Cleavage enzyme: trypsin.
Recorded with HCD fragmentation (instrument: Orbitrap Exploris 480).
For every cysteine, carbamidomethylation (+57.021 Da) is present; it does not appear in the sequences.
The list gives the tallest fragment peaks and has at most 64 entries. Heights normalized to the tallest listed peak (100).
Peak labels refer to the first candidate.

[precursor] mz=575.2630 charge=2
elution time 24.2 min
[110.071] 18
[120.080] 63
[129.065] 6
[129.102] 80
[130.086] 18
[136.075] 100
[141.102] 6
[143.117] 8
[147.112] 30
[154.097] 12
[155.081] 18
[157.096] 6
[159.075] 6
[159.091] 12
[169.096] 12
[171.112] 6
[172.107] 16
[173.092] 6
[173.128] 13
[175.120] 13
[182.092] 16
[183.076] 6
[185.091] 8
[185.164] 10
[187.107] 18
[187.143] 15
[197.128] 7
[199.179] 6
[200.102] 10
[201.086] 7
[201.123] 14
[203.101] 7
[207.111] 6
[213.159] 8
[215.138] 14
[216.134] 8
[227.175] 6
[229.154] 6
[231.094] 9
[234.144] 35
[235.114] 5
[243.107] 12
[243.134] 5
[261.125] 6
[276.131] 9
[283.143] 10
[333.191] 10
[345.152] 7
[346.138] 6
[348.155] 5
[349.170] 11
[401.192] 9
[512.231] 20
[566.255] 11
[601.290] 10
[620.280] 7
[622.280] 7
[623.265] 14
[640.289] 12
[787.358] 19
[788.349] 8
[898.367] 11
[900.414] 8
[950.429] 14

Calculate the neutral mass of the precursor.
1148.511 Da, which is the difference m/z − 1.00728 multiplied by 2.

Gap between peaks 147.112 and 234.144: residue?
The gap amounts to 87.032; the matching residue is serine (S) at residue mass 87.032.

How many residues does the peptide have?
9 residues in total.

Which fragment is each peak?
[(147.112, "y1 +K"), (234.144, "y2 +S"), (349.170, "y3 +D"), (512.231, "y4 +Y"), (640.289, "y5 +Q"), (787.358, "y6 +F"), (950.429, "y7 +Y"), (200.102, "b2 +QA"), (129.102, "y1-18"), (130.086, "y1-17"), (216.134, "y2-18"), (622.280, "y5-18"), (623.265, "y5-17"), (182.092, "b2-18"), (183.076, "b2-17"), (345.152, "b3-18"), (346.138, "b3-17"), (620.280, "b5-18"), (898.367, "b7-18"), (172.107, "a2"), (566.255, "precursor-18^2"), (276.131, "int FQ"), (120.080, "immonium F"), (136.075, "immonium Y")]

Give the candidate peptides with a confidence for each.
QAYFQYDSK - high, 99%

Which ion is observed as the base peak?
m/z 136.075 is identified as immonium Y, representing the immonium ion of tyrosine.

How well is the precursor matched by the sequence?
The theoretical value, m/z 575.2642, yields a relative error of -2.1 ppm.

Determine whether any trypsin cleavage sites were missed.
The peptide contains none.

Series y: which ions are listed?
y1, y2, y3, y4, y5, y6 and y7.